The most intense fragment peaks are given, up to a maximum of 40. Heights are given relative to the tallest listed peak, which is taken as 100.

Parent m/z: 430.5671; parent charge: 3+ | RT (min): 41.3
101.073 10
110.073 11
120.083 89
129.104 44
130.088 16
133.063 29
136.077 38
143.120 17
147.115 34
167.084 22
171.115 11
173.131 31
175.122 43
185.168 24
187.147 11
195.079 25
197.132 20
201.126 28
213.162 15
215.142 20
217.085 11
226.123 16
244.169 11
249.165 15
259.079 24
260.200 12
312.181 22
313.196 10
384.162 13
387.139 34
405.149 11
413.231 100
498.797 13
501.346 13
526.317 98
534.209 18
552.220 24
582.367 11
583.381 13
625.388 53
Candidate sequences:
1. EM[Oxidation]QFIVITHR, very high, 99%
Chemical formula: C57H92N16O16S; Theoretical neutral mass: 1288.6598 Da; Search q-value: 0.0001; Observed mass: 1288.679 Da; Stretches of unproven order: E1-Q3
Ions assigned: Imm-Q at 101.073, Imm-H at 110.073, Imm-F at 120.083, y1 at 175.122, internal IV-CO at 185.168, internal IT-CO at 187.147, internal IT-H2O at 197.132, internal IV at 213.162, internal IT at 215.142, b2-H2O at 259.079, y2 at 312.181, y5^2 at 313.196, b3-H2O at 387.139, b3 at 405.149, y3 at 413.231, y4 at 526.317, b4-H2O at 534.209, b4 at 552.220, y5 at 625.388

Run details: Sample details: material: bacterial cells; medium: meat simulation medium; time: exponential growth phase. Cleavage enzyme: trypsin. The mass spectrometer used was Q Exactive HF-X, with HCD as the fragmentation method.